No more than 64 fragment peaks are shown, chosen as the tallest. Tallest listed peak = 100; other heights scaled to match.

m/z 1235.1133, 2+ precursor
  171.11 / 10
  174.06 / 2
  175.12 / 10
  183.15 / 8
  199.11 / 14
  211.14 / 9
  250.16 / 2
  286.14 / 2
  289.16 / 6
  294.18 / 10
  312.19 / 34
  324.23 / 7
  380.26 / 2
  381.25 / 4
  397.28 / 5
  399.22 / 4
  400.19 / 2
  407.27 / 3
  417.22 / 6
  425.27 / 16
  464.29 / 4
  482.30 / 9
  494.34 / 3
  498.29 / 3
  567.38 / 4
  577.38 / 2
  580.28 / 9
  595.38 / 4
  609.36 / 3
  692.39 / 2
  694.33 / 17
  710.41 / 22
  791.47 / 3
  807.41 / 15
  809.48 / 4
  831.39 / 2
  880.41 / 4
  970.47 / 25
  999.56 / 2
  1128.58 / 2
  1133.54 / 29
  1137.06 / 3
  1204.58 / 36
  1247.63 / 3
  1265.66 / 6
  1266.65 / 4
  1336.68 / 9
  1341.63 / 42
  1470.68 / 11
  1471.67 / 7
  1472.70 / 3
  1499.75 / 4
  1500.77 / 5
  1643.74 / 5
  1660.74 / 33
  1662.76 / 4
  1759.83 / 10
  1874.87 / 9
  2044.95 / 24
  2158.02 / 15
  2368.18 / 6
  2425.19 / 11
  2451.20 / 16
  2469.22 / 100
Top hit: TPILGLDVW(kyn)EHAYYLNYQNR
Estimated probability: 0.90
Mods: oxidation to kynurenine on W9
Elemental formula: C114H165N29O33
Calculated mass: 2468.2125 Da
Matched intensity: 91%
Bond coverage: 19 of 19
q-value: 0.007
Peak annotations: {"precursor": 2469.22, "y10": 1341.63, "y9": 1204.58, "b3": 312.19, "y12": 1660.74, "y8": 1133.54, "y7": 970.47, "y16": 2044.95, "b7": 710.41, "y5": 694.33, "b4": 425.27, "y6": 807.41, "y17": 2158.02, "b2": 199.11, "y11": 1470.68, "y1": 175.12, "a2": 171.11, "b3-H2O": 294.18, "y13": 1759.83, "b12": 1336.68, "y4": 580.28, "y14": 1874.87, "internal PI": 211.14, "b5": 482.30, "internal PI-CO": 183.15, "internal PIL": 324.23, "y19": 2368.18, "y3": 417.22, "b11": 1265.66, "y2": 289.16, "a4": 397.28, "y12-NH3": 1643.74, "b5-H2O": 464.29, "b8": 809.48, "b6": 595.38, "b13": 1499.75, "a6": 567.38, "internal PILG": 381.25, "y13++": 880.41, "internal LGLD": 399.22, "b11-H2O": 1247.63, "internal PILGLD": 609.36, "internal PILGL": 494.34, "b4-H2O": 407.27, "b8-H2O": 791.47, "b10": 1128.58, "b9": 999.56, "b7-H2O": 692.39, "b6-H2O": 577.38, "internal GLD": 286.14, "y3-NH3": 400.19}

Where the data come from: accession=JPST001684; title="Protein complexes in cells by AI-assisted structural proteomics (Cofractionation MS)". The analysed material came from Bacillus subtilis subsp. subtilis str. 168. Experimental condition: strain: 168. Enzyme used for proteolysis: trypsin. Which instrument? Q Exactive.